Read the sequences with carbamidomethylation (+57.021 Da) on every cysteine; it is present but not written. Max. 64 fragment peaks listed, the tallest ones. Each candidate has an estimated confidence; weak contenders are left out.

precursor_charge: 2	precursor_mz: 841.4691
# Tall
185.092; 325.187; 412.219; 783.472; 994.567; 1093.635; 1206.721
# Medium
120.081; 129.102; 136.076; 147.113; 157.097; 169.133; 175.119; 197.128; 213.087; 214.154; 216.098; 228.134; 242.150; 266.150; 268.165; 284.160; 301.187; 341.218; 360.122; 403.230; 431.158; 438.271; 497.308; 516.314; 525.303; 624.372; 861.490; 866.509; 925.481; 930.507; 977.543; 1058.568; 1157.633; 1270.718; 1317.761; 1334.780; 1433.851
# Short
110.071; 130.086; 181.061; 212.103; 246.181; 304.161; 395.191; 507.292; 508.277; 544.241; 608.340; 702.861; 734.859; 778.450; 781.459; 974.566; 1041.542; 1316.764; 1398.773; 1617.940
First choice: SPVQLVQM[Oxidation]PAVIVER - 0.99
Modified residues: oxidation on M8
Monoisotopic mass: 1680.9233 Da
Mass error: +0.2 ppm
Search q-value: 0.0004
Residues whose order the peaks leave open: S1-P2, P9-V11
Labelled peaks: 175.119 = y1 | 304.161 = y2 | 403.230 = y3 | 516.314 = y4 | 783.472 = y7 | 930.507 = y8 | 1058.568 = y9 | 1157.633 = y10 | 1270.718 = y11 | 1398.773 = y12 | 185.092 = b2 | 284.160 = b3 | 412.219 = b4 | 525.303 = b5 | 624.372 = b6 | 866.509 = y8-64 | 994.567 = y9-64 | 1041.542 = y9-17 | 1093.635 = y10-64 | 1206.721 = y11-64 | 1334.780 = y12-64 | 1433.851 = y13-64 | 266.150 = b3-18 | 395.191 = b4-17 | 507.292 = b5-18 | 508.277 = b5-17 | 157.097 = a2 | 497.308 = a5 | 169.133 = internal PV-28 | 197.128 = internal PV | 214.154 = internal QL-28 | 228.134 = internal VQ | 242.150 = internal QL | 268.165 = internal PAV | 325.187 = internal PVQ | 341.218 = internal VQL | 438.271 = internal PVQL

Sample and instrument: Organisms in this study: Spodoptera frugiperda and Trichoplusia ni. Sample conditions: strain: Sf21; material: cells; extract: tryptic peptides, high pH reversed-phase prefractionated; method: MaxQuant Andromeda peak list, HCD FTMS. Digestion: trypsin. Fragment m/z values are singly charged equivalents where a charge could be assigned, and as recorded otherwise.